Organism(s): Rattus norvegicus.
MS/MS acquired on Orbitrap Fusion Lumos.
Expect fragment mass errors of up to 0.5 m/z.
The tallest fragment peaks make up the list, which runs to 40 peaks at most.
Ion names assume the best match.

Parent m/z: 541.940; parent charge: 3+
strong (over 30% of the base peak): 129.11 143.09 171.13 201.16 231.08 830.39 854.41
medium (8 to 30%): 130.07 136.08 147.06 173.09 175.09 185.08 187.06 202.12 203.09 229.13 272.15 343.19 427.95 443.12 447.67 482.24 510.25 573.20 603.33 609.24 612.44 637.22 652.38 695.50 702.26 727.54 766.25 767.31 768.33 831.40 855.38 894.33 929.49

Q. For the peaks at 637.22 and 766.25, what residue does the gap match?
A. Peak-to-peak difference 129.03; matches glutamate (E), residue mass 129.04.

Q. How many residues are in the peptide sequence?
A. The peptide has 14 residues.

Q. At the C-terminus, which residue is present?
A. R = arginine.

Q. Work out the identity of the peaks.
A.
  143.09 a(2)
  171.13 b(2)
  175.09 y(1)
  201.16 b(4)^2
  272.15 y(2) or b(3)
  343.19 y(3)
  447.67 y(7)^2
  603.33 y(10)-18^2 or a(6)
  612.44 y(10)^2
  637.22 y(5)
  727.54 y(12)^2
  766.25 y(6)
  894.33 y(7)

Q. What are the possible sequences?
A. AVTEETVKEFM[+15.9949]APR
Estimated confidence: 99%

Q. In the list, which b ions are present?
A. b2 and b4.

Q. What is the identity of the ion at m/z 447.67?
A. m/z 447.67, ion y(7)^2, the last 7 residues (KEFMAPR), charge 2+.

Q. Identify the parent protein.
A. Tryptophan--tRNA ligase, cytoplasmic (Wars1, Q6P7B0), residues 455 to 468.

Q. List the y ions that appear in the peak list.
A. y1, y3, y5, y6, y7, y10 and y12.